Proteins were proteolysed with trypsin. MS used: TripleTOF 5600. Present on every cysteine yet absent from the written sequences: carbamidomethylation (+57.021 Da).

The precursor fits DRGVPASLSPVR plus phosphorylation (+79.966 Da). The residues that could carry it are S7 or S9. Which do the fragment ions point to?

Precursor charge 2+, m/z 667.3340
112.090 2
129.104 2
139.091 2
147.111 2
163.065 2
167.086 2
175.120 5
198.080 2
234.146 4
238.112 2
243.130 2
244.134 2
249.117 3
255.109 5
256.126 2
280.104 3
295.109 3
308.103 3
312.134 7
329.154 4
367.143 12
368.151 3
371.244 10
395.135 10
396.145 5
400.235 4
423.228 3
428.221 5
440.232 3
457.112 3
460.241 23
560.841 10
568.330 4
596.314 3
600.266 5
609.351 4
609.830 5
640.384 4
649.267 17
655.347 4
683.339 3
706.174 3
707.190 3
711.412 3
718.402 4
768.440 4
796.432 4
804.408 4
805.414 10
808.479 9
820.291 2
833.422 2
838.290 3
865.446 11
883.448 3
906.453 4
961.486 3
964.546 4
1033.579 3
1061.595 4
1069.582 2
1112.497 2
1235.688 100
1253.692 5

S9, not S7, is consistent with b7+ at 683.339 and b8+ at 796.432. It sits on S9: DRGVPASLS[+79.9663]PVR.

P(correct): 99%
Assignments: b9-H3PO4+ = 865.446, y3+ = 371.244, y11-H3PO4++ = 560.841, y8-H3PO4+ = 808.479, b3-NH3+ = 312.134, b4+ = 428.221, b2-NH3+ = 255.109, y1+ = 175.120, y11++ = 609.830, y10-H3PO4+ = 964.546, a8+ = 768.440, b3+ = 329.154, y6-H3PO4+ = 640.384, b8+ = 796.432, y8+ = 906.453, b11-H3PO4+ = 1061.595, y7-H3PO4+ = 711.412, b6+ = 596.314, b7+ = 683.339